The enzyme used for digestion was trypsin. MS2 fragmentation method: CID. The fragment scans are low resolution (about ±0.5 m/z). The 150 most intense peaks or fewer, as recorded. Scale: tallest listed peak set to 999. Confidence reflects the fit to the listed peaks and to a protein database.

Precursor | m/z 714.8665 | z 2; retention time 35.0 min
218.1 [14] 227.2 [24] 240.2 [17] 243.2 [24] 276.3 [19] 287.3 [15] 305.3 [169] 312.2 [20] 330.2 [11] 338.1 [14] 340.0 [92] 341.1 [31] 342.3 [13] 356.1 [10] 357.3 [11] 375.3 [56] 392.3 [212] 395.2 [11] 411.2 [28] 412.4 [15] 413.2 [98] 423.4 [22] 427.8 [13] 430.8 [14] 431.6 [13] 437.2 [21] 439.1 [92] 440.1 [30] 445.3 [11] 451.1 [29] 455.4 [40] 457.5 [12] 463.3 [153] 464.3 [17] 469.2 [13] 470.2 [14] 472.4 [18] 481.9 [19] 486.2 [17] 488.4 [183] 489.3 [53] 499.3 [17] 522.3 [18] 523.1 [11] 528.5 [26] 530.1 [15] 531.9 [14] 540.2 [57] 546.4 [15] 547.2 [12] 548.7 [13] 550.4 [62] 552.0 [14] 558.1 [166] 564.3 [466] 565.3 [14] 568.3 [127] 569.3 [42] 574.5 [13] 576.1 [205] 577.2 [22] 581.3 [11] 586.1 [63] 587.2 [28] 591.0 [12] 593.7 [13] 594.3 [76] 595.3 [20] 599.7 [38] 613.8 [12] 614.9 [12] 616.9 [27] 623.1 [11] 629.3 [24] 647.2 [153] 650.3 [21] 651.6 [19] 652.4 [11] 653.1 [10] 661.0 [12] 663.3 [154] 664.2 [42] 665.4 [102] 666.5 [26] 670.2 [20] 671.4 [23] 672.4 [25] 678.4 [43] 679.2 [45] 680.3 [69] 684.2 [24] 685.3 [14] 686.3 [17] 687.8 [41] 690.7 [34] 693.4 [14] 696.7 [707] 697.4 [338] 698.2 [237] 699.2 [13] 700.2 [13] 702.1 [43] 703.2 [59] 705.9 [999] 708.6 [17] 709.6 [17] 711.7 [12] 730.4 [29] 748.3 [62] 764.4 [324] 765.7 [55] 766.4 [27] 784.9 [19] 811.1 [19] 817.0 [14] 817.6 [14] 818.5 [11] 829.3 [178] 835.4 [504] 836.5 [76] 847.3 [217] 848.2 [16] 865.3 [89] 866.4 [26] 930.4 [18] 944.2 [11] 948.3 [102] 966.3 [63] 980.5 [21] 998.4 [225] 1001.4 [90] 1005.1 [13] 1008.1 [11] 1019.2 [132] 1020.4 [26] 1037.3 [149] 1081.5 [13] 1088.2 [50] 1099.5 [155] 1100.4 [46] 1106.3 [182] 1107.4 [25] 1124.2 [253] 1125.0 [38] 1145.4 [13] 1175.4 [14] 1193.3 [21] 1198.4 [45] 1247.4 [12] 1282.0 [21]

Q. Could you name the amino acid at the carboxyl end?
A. K, that is, lysine.

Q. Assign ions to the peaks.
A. [(305.3, "y3"), (312.2, "b3-H2O"), (392.3, "y4"), (413.2, "b4-H2O"), (463.3, "y5"), (464.3, "y5 isotope"), (564.3, "y6"), (565.3, "y6 isotope"), (576.1, "b5-H2O"), (577.2, "b5-H2O isotope"), (594.3, "b5"), (595.3, "b5 isotope"), (647.2, "b6-H2O"), (663.3, "y7"), (664.2, "y7 isotope"), (665.4, "b6"), (666.5, "b6 isotope"), (705.9, "prec-H2O²⁺"), (748.3, "b7-H2O"), (764.4, "y8"), (766.4, "b7"), (835.4, "y9"), (836.5, "y9 isotope"), (847.3, "b8-H2O"), (848.2, "b8-H2O isotope"), (865.3, "b8"), (866.4, "b8 isotope"), (948.3, "b9-H2O"), (966.3, "b9"), (980.5, "y10-H2O"), (998.4, "y10"), (1037.3, "b10"), (1099.5, "y11"), (1100.4, "y11 isotope"), (1198.4, "y12")]

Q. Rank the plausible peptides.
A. ETVTYATVTASSAK
Confidence: almost certain, 99%

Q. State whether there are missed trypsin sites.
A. Count: 0.

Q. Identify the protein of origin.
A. Uncharacterized conserved protein YgiM, contains N-terminal SH3 domain, DUF1202 family (SAMN02745229_03133, A0A1M6BDZ8, Butyrivibrio fibrisolvens), residues 32 to 45.

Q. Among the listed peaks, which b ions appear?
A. b5, b6, b7, b8, b9 and b10.